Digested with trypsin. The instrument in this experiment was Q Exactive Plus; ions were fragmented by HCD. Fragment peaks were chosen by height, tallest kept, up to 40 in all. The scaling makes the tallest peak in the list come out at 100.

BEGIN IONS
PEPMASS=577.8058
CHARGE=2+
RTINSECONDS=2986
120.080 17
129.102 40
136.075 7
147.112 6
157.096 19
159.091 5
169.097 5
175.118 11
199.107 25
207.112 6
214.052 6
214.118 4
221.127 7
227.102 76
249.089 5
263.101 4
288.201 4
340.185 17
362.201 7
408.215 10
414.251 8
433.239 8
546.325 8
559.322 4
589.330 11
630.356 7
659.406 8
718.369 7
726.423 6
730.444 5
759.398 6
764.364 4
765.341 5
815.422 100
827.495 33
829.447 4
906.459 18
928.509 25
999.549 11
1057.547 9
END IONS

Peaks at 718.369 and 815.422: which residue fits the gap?
The distance between the peaks is 97.053, which fits the residue mass of proline (P), 97.053.

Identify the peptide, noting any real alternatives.
PELPEVEVSR
Confidence: confident
Close rivals: none in contention

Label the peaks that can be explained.
- y7, 815.422
- b2, 227.102
- y8, 928.509
- a2, 199.107
- b3, 340.185
- y1, 175.118
- y5, 589.330
- y7^2, 408.215
- y9, 1057.547
- y6, 718.369

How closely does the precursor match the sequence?
Theoretical m/z 577.8062; mass error -0.7 ppm.

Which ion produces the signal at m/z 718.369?
Peak at m/z 718.369, assigned y6: the last 6 residues (EVEVSR), charge 1+.